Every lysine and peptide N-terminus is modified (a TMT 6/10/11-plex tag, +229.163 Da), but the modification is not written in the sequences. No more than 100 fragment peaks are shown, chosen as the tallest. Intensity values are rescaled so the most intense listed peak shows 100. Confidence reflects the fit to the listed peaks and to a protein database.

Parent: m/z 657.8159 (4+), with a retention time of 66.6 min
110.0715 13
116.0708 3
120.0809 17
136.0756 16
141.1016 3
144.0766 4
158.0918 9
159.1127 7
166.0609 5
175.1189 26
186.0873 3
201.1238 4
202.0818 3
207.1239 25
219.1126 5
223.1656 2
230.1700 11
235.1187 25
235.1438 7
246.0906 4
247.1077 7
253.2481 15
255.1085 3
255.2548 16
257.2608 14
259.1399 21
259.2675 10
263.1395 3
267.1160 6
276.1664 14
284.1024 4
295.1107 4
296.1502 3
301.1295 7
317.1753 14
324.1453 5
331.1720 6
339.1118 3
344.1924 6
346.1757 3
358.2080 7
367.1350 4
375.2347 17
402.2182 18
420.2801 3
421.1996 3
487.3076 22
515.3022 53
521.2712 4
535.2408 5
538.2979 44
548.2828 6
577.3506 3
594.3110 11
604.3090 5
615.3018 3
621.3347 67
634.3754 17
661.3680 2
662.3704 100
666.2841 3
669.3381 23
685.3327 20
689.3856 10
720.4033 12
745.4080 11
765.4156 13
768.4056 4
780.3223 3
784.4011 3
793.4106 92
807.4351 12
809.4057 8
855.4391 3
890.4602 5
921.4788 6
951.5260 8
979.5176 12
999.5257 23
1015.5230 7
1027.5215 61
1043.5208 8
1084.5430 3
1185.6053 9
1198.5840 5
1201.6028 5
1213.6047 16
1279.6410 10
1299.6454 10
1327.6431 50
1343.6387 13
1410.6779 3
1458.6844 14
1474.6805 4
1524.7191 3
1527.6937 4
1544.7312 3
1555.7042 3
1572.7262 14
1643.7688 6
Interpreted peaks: {"y1": 175.1189, "y2": 276.1664, "y3": 375.2347, "y4": 538.2979, "y5": 669.3381, "y6": 768.4056, "y7": 855.4391, "b2": 402.2182, "b3": 515.3022, "b4": 662.3704, "b5": 793.4106, "b6": 890.4602, "b7": 1027.5215, "b8": 1213.6047, "b9": 1327.6431, "b10": 1474.6805, "y1-NH3": 158.0918, "y2-NH3": 259.1399, "y3-NH3": 358.2080, "y4-NH3": 521.2712, "b10-CH4SO": 1410.6779, "b11-CH4SO": 1524.7191, "a3": 487.3076, "a4": 634.3754, "a5": 765.4156, "a7": 999.5257, "a8": 1185.6053, "a9": 1299.6454, "NA internal": 186.0873, "VT internal": 201.1238, "NS internal": 202.0818, "PH-CO internal": 207.1239, "PH internal": 235.1187, "YV-CO internal": 235.1438, "YV internal": 263.1395, "MY-CO internal": 267.1160, "MY internal": 295.1107, "HW-CO internal": 296.1502, "WN internal": 301.1295, "HW internal": 324.1453, "PHW internal": 421.1996, "PHWN internal": 535.2408, "imm(H)": 110.0715, "imm(F)": 120.0809, "imm(Y)": 136.0756, "cleaved tag": 230.1700}
What it could be:
1) DGIFMPHWNM[Oxidation]NANSVMYVTR	0.60
2) DGIFMPHWNMNANSVM[Oxidation]YVTR	0.35
The peaks do not settle the modification site.
Protein's organism: Pisum sativum

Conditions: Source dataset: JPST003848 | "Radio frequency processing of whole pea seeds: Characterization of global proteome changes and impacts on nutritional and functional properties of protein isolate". Organism: Lathyrus oleraceus subsp. oleraceus. Experimental condition: material: seed protein isolate. Protease used: trypsin. The instrument used was Q Exactive.